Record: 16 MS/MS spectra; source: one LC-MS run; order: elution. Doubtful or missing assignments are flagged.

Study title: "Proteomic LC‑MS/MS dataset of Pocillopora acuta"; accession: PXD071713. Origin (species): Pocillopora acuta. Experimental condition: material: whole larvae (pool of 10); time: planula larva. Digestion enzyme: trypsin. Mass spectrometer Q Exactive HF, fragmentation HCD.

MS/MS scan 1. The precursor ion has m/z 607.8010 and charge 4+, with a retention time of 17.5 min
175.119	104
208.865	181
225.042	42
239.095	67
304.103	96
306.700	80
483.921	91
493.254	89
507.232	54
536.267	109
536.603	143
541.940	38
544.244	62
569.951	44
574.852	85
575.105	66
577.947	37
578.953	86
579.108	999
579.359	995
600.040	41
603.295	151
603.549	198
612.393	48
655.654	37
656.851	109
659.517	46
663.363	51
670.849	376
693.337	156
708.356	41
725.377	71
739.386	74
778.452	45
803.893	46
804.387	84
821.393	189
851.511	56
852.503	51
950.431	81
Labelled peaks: 175.119 = y1, 493.254 = b12³⁺, 507.232 = y4, 536.267 = b13³⁺, 536.603 = b13³⁺ iso1, 544.244 = y9²⁺, 578.953 = b14³⁺, 603.295 = precursor-NH3⁴⁺, 603.549 = precursor-NH3⁴⁺ iso1, 670.849 = b11²⁺, 693.337 = y6, 739.386 = b12²⁺, 803.893 = b13²⁺, 821.393 = y7, 950.431 = y8
Peptide matches:
1. LRRELEEQASQHEQSVNSMR at M+1, probability 90%
PTMs: none; Molecular formula: C97H163N35O36S; Backbone bonds with an ion: 6 of 19; Protein: Myosin motor domain-containing protein (pdam_00004233, A0A3M6UH47); Residues whose order the peaks leave open: L1-Q11, S15-V16, N17-M19

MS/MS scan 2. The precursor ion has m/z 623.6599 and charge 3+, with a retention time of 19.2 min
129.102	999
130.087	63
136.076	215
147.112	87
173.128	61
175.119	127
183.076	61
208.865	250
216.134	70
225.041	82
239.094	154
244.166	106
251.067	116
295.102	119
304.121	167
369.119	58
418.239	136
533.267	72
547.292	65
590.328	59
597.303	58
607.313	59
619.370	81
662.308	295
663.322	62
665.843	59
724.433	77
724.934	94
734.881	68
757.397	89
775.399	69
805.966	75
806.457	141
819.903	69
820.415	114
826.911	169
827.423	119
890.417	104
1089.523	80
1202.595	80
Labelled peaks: 175.119 = y1, 216.134 = b2, 418.239 = y4, 533.267 = y5, 547.292 = b10²⁺, 662.308 = y6, 665.843 = y12²⁺, 775.399 = y7, 826.911 = y15²⁺, 890.417 = y8, 1089.523 = y10, 1202.595 = y11
Peptide matches:
1. SKNAHKLAQDIEDATAR at M+1, probability 99%
PTMs: none; Molecular formula: C77H130N26O28; Backbone bonds with an ion: 10 of 16; Residues whose order the peaks leave open: S1-K2, N3-H5, A8-Q9, A14-A16

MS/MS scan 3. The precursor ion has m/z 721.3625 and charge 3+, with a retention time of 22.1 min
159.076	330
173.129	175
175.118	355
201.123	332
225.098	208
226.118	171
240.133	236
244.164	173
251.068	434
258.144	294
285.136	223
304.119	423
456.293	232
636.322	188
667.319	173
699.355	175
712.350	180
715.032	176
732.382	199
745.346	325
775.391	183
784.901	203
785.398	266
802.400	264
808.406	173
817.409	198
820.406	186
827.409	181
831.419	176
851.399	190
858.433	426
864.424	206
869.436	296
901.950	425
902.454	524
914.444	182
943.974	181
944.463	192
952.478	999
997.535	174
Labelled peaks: 159.076 = b2, 240.133 = b3-H2O, 258.144 = b3, 715.032 = precursor-H2O³⁺, 732.382 = y6, 784.901 = y13²⁺, 785.398 = y13²⁺ iso1, 820.406 = b15-H2O²⁺, 858.433 = y14²⁺, 869.436 = y7, 901.950 = y15²⁺, 902.454 = y15²⁺ iso1, 943.974 = b17²⁺, 952.478 = y16²⁺, 997.535 = y8
Peptide matches:
1. SAVTSFDQSQLKHVETQQK at M+1, probability 90%
PTMs: none; Molecular formula: C92H149N27O33; Backbone bonds with an ion: 9 of 18; Residues whose order the peaks leave open: S1-A2, D7-L11, V14-Q17, Q18-K19

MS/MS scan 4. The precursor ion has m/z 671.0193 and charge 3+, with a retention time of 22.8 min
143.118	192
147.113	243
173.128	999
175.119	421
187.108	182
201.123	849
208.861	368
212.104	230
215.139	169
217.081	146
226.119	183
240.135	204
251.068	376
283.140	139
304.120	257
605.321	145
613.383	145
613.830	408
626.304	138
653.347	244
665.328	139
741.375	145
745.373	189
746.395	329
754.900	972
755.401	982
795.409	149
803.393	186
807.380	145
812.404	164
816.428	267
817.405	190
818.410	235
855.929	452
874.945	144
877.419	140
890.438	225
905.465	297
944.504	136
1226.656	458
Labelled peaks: 173.128 = a2, 175.119 = y1, 187.108 = int(VS), 201.123 = b2, 212.104 = int(PN), 283.140 = int(PNA), 605.321 = y12-NH3²⁺, 613.830 = y12²⁺, 746.395 = y15-NH3²⁺, 754.900 = b15²⁺, 755.401 = b15²⁺ iso1, 812.404 = y16²⁺, 816.428 = y8, 855.929 = y17²⁺, 905.465 = y18²⁺, 1226.656 = y12
Peptide matches:
1. SLVSDPNAPNAKNSLANAAR at M+1, probability 90%
PTMs: none; Molecular formula: C83H140N28O30; Backbone bonds with an ion: 7 of 19; Residues whose order the peaks leave open: S1-L2, D5-A8, P9-K12, N13-L15, A16-A19

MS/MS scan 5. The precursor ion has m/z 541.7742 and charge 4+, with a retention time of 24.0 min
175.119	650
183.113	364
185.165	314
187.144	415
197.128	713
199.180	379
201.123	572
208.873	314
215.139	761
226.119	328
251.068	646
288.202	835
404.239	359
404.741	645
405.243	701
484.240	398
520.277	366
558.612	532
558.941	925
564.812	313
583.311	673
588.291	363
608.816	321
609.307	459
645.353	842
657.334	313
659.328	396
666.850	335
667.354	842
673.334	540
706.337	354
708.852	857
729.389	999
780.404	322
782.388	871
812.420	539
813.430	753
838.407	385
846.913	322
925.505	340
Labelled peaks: 175.119 = y1, 215.139 = a2, 608.816 = y10²⁺, 659.328 = y5, 673.334 = y11²⁺, 708.852 = y12²⁺, 782.388 = y13²⁺
Peptide matches:
1. ELEVQFAEGDRKTPQQMR at M+2, probability 85%
PTMs: none; Molecular formula: C91H148N28O31S; Backbone bonds with an ion: 6 of 17; Residues whose order the peaks leave open: E1-Q5, G9-T13, P14-M17

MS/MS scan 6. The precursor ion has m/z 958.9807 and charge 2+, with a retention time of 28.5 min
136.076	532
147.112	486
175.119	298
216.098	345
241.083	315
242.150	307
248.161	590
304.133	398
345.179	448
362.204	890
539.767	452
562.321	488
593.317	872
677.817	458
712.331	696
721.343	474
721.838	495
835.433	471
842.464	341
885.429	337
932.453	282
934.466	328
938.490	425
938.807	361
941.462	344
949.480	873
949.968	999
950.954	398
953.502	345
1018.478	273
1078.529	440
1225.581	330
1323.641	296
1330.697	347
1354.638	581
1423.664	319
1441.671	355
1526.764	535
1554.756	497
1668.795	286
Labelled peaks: 147.112 = y1, 216.098 = int(NT), 248.161 = y2, 345.179 = y3-NH3, 362.204 = y3, 539.767 = b9²⁺, 562.321 = y5, 593.317 = b5, 677.817 = b11²⁺, 712.331 = b12-H2O²⁺, 721.343 = b12²⁺, 835.433 = b7, 885.429 = b15²⁺, 932.453 = b8-NH3, 949.480 = b8, 949.968 = precursor-NH3²⁺, 1078.529 = b9, 1225.581 = b10, 1323.641 = y11, 1354.638 = b11, 1423.664 = b12-H2O, 1441.671 = b12, 1526.764 = a13, 1554.756 = b13, 1668.795 = b14
Peptide matches:
1. ARIHDLENEFESINTK at M+1, probability 99%
PTMs: none; Molecular formula: C82H130N24O29; Backbone bonds with an ion: 10 of 15; Protein: Uncharacterized protein (pdam_00001018, A0A3M6T619); Residues whose order the peaks leave open: A1-D5, L6-E7

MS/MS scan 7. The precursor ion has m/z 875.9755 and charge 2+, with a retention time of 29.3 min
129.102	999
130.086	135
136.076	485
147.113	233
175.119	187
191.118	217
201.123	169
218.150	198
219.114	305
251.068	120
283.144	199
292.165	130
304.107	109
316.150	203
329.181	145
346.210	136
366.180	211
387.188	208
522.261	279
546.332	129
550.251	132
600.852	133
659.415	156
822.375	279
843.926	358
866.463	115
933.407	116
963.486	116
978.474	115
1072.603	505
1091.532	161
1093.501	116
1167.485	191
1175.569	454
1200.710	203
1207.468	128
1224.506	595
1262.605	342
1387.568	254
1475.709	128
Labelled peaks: 129.102 = y1-H2O, 130.086 = y1-NH3, 136.076 = immonium Y, 147.113 = y1, 201.123 = b2, 218.150 = y2, 316.150 = b3, 329.181 = y3-NH3, 346.210 = y3, 387.188 = b4, 546.332 = y5, 550.251 = b5, 600.852 = y11²⁺, 659.415 = y6, 866.463 = precursor-H2O²⁺, 1072.603 = y10, 1091.532 = b10, 1200.710 = y11
Peptide matches:
1. LSDAYKGQLDLSLQAK at M+1, probability 99%
PTMs: none; Molecular formula: C77H128N20O26; Backbone bonds with an ion: 10 of 15; Residues whose order the peaks leave open: L1-S2, G7-D10, S12-L13

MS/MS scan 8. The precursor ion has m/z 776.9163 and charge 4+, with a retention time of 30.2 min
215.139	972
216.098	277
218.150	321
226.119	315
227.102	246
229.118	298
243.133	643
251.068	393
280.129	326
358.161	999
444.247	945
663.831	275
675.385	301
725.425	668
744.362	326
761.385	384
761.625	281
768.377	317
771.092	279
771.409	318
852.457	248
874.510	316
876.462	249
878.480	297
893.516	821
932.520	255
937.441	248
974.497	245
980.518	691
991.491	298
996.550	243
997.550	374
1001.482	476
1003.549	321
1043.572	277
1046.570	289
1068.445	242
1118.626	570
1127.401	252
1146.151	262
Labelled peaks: 215.139 = a2, 216.098 = int(SQ), 218.150 = y2, 226.119 = int(PQ), 227.102 = int(PE), 229.118 = int(DL), 243.133 = b2, 358.161 = b3, 444.247 = y4, 725.425 = y7, 878.480 = y25³⁺, 893.516 = y9, 932.520 = y18²⁺, 996.550 = y19²⁺, 1003.549 = y10-H2O, 1118.626 = y11
Peptide matches:
1. IEDLSQQAQVQAAEKFKAPQPAPAIPEAK at M+1, probability 85%
PTMs: none; Molecular formula: C138H223N37O44; Backbone bonds with an ion: 10 of 28; Residues whose order the peaks leave open: I1-E2, S5-V10, A12-A18, P19-Q20, P21-A22, P23-I25, P26-E27, A28-K29

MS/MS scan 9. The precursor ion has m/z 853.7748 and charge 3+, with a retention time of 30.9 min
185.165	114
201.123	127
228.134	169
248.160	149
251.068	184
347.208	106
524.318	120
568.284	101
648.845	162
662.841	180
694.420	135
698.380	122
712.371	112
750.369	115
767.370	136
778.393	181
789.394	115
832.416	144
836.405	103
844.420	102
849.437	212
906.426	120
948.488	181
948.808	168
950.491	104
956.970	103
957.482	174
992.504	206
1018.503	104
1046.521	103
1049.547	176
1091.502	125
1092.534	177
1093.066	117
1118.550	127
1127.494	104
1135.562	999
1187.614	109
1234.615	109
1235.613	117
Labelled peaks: 201.123 = int(SI), 228.134 = b3, 248.160 = y2, 524.318 = y4, 568.284 = y10²⁺, 662.841 = b14²⁺, 694.420 = y6, 712.371 = b15²⁺, 750.369 = y13²⁺, 956.970 = y18²⁺, 992.504 = y19²⁺, 1092.534 = y21²⁺, 1118.550 = y10-NH3, 1135.562 = y10, 1187.614 = b13, 1234.615 = y11, 1235.613 = y11 iso1
Peptide matches:
1. GLGFSIAGGKGNQHVPNDDGIYITK at M+1, probability 90%
PTMs: none; Molecular formula: C113H176N32O36; Backbone bonds with an ion: 11 of 24; Residues whose order the peaks leave open: G1-G3, S5-I6, G8-N12, P16-D19, G20-I21, Y22-I23, T24-K25

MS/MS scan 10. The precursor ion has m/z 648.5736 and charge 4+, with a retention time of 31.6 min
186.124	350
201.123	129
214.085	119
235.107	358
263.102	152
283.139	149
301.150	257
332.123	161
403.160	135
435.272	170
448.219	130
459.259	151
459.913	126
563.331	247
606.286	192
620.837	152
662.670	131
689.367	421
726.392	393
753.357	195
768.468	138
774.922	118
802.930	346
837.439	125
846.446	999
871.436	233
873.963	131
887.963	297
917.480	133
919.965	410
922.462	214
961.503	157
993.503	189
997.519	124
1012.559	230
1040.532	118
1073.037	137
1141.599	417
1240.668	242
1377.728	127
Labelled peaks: 186.124 = b2, 235.107 = int(FS), 263.102 = int(DF), 283.139 = b3-H2O, 301.150 = b3, 435.272 = y3, 448.219 = b4, 459.913 = y11³⁺, 563.331 = y4, 606.286 = b6, 620.837 = y10²⁺, 662.670 = y17³⁺, 689.367 = y11²⁺, 726.392 = y5, 753.357 = b7, 802.930 = y14²⁺, 919.965 = y16²⁺, 993.503 = y17²⁺, 1012.559 = y8, 1141.599 = y9, 1240.668 = y10, 1377.728 = y11
Peptide matches:
1. GKDFSAFM(diox)AGGIHVEGTKYQFLR, probability 85%
PTMs: dioxidation on M8; Molecular formula: C117H175N31O34S; Error: +0.6 ppm; Backbone bonds with an ion: 13 of 22; Residues whose order the peaks leave open: G1-K2, S5-A6, M8-A9, G10-I12, G16-K18, F21-R23

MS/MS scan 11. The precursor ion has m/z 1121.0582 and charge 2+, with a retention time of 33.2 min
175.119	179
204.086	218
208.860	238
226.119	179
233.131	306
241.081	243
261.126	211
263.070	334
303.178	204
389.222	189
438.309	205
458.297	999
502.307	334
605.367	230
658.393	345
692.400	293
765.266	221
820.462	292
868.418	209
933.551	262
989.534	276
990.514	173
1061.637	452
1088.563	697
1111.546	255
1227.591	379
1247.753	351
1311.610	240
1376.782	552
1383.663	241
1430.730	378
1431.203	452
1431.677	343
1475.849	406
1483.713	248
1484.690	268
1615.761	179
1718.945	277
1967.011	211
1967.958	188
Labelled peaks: 263.070 = b2, 458.297 = y4, 605.367 = y5, 692.400 = y6, 765.266 = b7, 820.462 = y7, 933.551 = y8, 989.534 = y18²⁺, 1061.637 = y9, 1088.563 = precursor-CH4SO²⁺, 1111.546 = precursor-H2O²⁺, 1247.753 = y11, 1376.782 = y12, 1475.849 = y13, 1718.945 = y15
Peptide matches:
1. M(ox)DSTANEVESVKIQSFPTLK at M+1, probability 99%
PTMs: oxidation on M1; Molecular formula: C96H158N24O35S; Backbone bonds with an ion: 11 of 19; Residues whose order the peaks leave open: M1-D2, S3-A5, N6-E7, S10-V11, P17-K20

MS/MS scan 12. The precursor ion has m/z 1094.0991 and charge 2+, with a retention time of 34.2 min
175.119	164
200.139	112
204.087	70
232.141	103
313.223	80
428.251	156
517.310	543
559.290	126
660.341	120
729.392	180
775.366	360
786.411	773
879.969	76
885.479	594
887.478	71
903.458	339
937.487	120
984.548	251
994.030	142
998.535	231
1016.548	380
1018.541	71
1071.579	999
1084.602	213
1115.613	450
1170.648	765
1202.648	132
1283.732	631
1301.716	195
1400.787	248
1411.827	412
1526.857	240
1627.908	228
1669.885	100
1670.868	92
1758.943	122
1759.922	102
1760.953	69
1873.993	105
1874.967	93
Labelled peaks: 175.119 = y1, 200.139 = b2, 232.141 = y2, 313.223 = b3, 428.251 = b4, 517.310 = y5, 559.290 = b5, 660.341 = b6, 729.392 = y7, 775.366 = b7, 786.411 = y8, 879.969 = y17²⁺, 885.479 = y9, 903.458 = b8, 937.487 = y18²⁺, 984.548 = y10, 994.030 = y19²⁺, 998.535 = b9-H2O, 1016.548 = b9, 1071.579 = y11, 1115.613 = b10, 1170.648 = y12, 1202.648 = b11, 1283.732 = y13, 1301.716 = b12, 1400.787 = b13, 1411.827 = y14, 1526.857 = y15, 1627.908 = y16, 1669.885 = b16, 1758.943 = y17
Peptide matches:
1. AKIDMTDKLVSVVGPDSVVGR at M+1, probability 99%
PTMs: none; Molecular formula: C94H164N26O31S; Backbone bonds with an ion: 16 of 20; Residues whose order the peaks leave open: A1-K2, P15-D16, S17-V19

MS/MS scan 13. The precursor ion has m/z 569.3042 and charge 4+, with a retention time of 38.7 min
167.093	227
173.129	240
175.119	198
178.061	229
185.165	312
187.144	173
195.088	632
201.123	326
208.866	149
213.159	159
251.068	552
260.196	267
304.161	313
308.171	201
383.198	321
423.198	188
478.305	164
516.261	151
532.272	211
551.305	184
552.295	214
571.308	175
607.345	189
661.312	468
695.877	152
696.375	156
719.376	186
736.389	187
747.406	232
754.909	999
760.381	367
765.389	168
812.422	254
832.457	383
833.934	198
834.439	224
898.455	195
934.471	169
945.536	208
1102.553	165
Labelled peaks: 167.093 = a2, 195.088 = b2, 260.196 = y2, 308.171 = b3, 383.198 = b7²⁺, 423.198 = b4, 478.305 = y4, 607.345 = y5, 695.877 = b13²⁺, 696.375 = b13²⁺ iso1, 736.389 = y6, 754.909 = y13²⁺, 765.389 = b7, 812.422 = y14²⁺, 833.934 = b15²⁺, 834.439 = b15²⁺ iso1, 898.455 = b16²⁺
Peptide matches:
1. GHLDKVDPSRITAFEEAFLK at M+1, probability 99%
PTMs: none; Molecular formula: C103H161N27O31; Backbone bonds with an ion: 10 of 19; Protein: ATP synthase subunit alpha (PMEA_00011103, A0AAU9VMV7); Residues whose order the peaks leave open: G1-H2, K5-V6, P8-A13, A17-F18, L19-K20

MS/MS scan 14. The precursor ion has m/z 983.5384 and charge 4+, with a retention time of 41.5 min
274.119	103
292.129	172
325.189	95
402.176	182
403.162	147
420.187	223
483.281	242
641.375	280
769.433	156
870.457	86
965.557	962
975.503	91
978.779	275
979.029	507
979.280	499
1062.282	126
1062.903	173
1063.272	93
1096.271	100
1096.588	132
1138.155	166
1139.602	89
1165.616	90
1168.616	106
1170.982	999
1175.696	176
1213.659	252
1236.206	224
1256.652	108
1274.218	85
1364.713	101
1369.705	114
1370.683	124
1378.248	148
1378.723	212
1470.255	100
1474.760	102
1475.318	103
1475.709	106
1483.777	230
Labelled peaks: 274.119 = b2-H2O, 292.129 = b2, 325.189 = int(PVQ), 402.176 = b3-H2O, 403.162 = b3-NH3, 420.187 = b3, 483.281 = y8²⁺, 641.375 = y5, 769.433 = y6, 965.557 = y8, 978.779 = precursor-H2O⁴⁺, 979.029 = precursor-NH3⁴⁺, 979.280 = precursor-NH3⁴⁺ iso1, 1062.282 = y27³⁺, 1138.155 = y19²⁺, 1165.616 = b20-H2O²⁺, 1170.982 = y30³⁺, 1175.696 = y10, 1213.659 = y31³⁺, 1236.206 = y21²⁺, 1369.705 = b23-NH3²⁺, 1378.248 = b23²⁺, 1474.760 = b25-NH3²⁺
Peptide matches:
1. QYQPQTPIRSPYPVPLRPQTYPFPIPVQPQQIR at M+1, probability 55%
2. QYQPQ(deam)TPIRSPYPVPLRPQTYPFPIPVQPQQIR, probability 30%
Either deamidation, or the instrument picked a heavier isotope.

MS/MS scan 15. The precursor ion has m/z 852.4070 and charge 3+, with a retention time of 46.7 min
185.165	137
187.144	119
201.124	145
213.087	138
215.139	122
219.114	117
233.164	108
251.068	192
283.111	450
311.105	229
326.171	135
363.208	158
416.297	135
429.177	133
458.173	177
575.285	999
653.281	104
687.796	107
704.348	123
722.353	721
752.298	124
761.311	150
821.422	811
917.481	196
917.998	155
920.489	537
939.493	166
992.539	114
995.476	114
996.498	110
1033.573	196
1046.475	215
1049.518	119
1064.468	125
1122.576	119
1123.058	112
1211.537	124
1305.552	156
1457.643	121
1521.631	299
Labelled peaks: 213.087 = int(PD), 283.111 = a2, 311.105 = b2, 326.171 = int(PDL), 363.208 = y3, 429.177 = int(PDLC), 458.173 = b3, 575.285 = y5, 653.281 = b11²⁺, 687.796 = b12-H2O²⁺, 704.348 = y6-H2O, 722.353 = y6, 761.311 = b13²⁺, 821.422 = y7, 920.489 = y8, 1033.573 = y9, 1046.475 = b8, 1305.552 = b11, 1521.631 = b13
Peptide matches:
1. M[+15.9949]YFGFRVESGDSELVVFPDLCK at M+1, probability 90%
Protein: CUB and zona pellucida-like domain-containing protein 1 (PMEA_00024742, A0AAU9XKK1)

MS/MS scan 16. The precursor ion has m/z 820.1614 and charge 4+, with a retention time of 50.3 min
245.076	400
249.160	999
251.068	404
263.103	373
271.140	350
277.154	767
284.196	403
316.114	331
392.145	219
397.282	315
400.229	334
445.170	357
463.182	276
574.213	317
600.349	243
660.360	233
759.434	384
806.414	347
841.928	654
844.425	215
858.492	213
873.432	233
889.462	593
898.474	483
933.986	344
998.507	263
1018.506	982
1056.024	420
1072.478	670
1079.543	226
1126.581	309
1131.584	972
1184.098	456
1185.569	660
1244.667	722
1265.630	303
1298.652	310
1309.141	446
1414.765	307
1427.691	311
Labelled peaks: 249.160 = a2, 271.140 = int(VGN), 277.154 = b2, 660.360 = b6, 759.434 = y7, 858.492 = y8, 1126.581 = y20²⁺, 1184.098 = y21²⁺, 1265.630 = y22²⁺, 1309.141 = b23²⁺
Peptide matches:
1. IYVGNLSYDTDNESLKICFDKVVEVVDAK at M+1, probability 45%
2. IYVGN[+0.9840]LSYDTDNESLKICFDKVVEVVDAK, probability 40%
Either deamidation, or the instrument picked a heavier isotope.